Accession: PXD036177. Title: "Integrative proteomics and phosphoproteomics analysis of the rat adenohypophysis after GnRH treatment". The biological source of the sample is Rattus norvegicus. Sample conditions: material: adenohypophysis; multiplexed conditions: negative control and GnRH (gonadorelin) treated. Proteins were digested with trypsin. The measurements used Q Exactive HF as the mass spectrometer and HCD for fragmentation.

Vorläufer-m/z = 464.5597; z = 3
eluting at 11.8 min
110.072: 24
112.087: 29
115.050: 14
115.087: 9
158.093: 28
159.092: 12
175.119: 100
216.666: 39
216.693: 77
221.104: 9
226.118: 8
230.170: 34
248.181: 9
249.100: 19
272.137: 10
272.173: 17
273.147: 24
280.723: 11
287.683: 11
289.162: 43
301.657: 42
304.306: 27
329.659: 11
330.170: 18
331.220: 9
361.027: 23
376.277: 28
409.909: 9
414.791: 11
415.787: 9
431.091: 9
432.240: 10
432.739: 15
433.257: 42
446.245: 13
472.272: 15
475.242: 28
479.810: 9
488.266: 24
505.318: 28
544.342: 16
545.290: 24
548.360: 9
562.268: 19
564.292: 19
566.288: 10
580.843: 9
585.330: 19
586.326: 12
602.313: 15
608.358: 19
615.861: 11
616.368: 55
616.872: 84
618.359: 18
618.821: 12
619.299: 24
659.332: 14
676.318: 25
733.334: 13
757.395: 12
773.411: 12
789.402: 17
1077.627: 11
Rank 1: [TMT6plex]-SGGGGGGGGGSWGGR - 0.99
Formula: C53[13C]4H87N20[15N]O20
Calculated mass: 1390.6541 Da
Bond coverage: 10 of 14
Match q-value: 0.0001
Taxon: Rattus norvegicus
Stretches of unproven order: S1-G4
Identified fragments:
m/z 112.09: immonium R-NH3
m/z 158.09: y(1)-NH3
m/z 159.09: immonium W
m/z 175.12: y(1)
m/z 230.17: cleaved tag
m/z 272.14: y(3)-NH3
m/z 289.16: y(3)
m/z 329.66: y(7)-H2O²⁺
m/z 475.24: y(4)
m/z 488.27: b(4)
m/z 545.29: b(5)
m/z 562.27: y(5)
m/z 602.31: b(6)
m/z 619.30: y(6)
m/z 659.33: b(7)
m/z 676.32: y(7)
m/z 733.33: y(8)